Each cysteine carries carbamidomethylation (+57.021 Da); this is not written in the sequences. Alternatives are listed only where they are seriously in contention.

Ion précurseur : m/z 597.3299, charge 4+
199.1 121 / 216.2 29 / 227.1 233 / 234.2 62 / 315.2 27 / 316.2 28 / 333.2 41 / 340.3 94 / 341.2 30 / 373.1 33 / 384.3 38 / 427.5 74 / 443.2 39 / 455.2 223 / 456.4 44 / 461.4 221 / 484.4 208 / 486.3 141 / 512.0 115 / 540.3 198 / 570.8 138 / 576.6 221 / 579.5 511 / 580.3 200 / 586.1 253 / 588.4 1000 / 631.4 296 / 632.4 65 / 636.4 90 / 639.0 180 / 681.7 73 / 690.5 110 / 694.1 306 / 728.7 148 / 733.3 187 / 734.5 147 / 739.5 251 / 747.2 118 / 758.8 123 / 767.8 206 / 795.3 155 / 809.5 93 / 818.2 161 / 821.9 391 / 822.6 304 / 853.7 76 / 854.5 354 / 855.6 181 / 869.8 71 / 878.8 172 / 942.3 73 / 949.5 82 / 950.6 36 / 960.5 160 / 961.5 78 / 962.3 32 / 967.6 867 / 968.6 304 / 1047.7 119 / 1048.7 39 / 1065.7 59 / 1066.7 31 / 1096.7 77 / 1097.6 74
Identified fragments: 631.4 = y6; 316.2 = y6²⁺; 579.5 = y11²⁺; 694.1 = y13²⁺; 767.8 = y14²⁺; 818.2 = y15²⁺; 427.5 = b8²⁺; 821.9 = b15²⁺; 878.8 = b16²⁺; 586.1 = b16³⁺; 636.4 = y12²⁺ or b6-NH3; 632.4 = y6 13C
Leading candidate: GKPQIEVTFDIDKNGIVNVTAK
Confidence: 90%
Chemical formula: C106H176N28O34
Calculated mass: 2385.2904 Da
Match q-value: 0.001
Organism: Staphylococcus aureus
Measured neutral mass: 2385.290 Da
Order not shown by the fragments: G1-V7, D10-I11, D12-G15, V17-K22

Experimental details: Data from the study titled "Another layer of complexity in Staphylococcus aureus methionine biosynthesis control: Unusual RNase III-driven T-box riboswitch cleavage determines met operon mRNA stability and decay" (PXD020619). The sample was sourced from Staphylococcus aureus subsp. aureus str. Newman. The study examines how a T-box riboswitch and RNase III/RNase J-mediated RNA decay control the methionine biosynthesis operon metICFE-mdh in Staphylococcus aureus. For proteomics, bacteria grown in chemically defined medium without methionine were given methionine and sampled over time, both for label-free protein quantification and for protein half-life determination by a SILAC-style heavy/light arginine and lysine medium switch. The sample: strain: Newman; material: cells; medium: chemically defined medium without methionine; treatment: methionine addition after methionine deprivation; dose: 10 mM methionine. Protease used: trypsin. Fragment masses are of low resolution, good to about 0.5 m/z.